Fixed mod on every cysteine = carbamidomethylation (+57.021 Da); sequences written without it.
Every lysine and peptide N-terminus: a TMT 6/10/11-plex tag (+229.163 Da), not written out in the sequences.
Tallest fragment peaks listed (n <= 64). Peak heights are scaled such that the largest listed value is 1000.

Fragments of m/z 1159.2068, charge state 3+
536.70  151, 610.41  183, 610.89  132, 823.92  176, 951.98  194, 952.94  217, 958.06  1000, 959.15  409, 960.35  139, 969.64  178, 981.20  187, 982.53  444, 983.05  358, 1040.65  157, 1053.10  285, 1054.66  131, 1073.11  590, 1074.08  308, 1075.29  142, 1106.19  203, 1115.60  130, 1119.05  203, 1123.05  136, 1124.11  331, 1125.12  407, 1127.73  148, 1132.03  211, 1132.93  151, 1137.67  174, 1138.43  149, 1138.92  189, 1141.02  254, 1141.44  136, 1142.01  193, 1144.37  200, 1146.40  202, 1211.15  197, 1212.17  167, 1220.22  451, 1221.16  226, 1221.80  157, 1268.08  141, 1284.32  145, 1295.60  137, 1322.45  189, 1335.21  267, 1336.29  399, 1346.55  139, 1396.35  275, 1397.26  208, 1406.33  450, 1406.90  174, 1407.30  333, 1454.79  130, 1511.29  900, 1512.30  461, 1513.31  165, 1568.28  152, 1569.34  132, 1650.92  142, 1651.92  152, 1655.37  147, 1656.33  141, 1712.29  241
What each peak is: y8 (958.06); y9 +N[+0.9840] (1073.11); y10 +F (1220.22); y10^2 (610.41); y11 +D (1335.21); y12 +A (1406.33); y18^2 (982.53); y19^2 +D (1040.65); b5 (823.92); b6 +Q (951.98); b7 +T (1053.10); b8 +A (1124.11); b9 +S (1211.15); b10 +G (1268.08); b11 +Q (1396.35); b12 +D (1511.29); b13 +G (1568.28); b14 +S (1655.37); b15 +G (1712.29); b29^2 (1650.92); b8-H2O (1106.19); b17-H2O^2 (969.64); y8 iso1 (959.15); y9 iso1 (1074.08); b9 iso1 (1212.17); y10 iso1 (1221.16); b11 iso1 (1397.26); b12 iso1 (1512.30); b13 iso1 (1569.34); b14 iso1 (1656.33)
Top candidate: EGTFCQTASGQDGSGPFLADFN[+0.9840]GFSHLELR
Chance of being right: 0.85
Not ruled out: none
PTMs: deamidation on N22 | Chemical formula: C149[13C]4H224N39[15N]O51S | Error: -0.1 ppm | Backbone bonds with an ion: 17 of 29 | Measured neutral mass: 3474.599 Da | Order not shown by the fragments: E1-C5, P16-L18, G23-L29

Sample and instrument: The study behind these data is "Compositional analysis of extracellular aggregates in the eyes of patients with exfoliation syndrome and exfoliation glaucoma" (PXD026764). Species: Homo sapiens. Sample conditions: material: lens capsule; fraction: 23% acetonitrile elution step. The protease here was trypsin. Fragmentation by CID; spectra measured on Orbitrap Fusion. Fragments were measured at unit resolution, so match them within 0.5 m/z.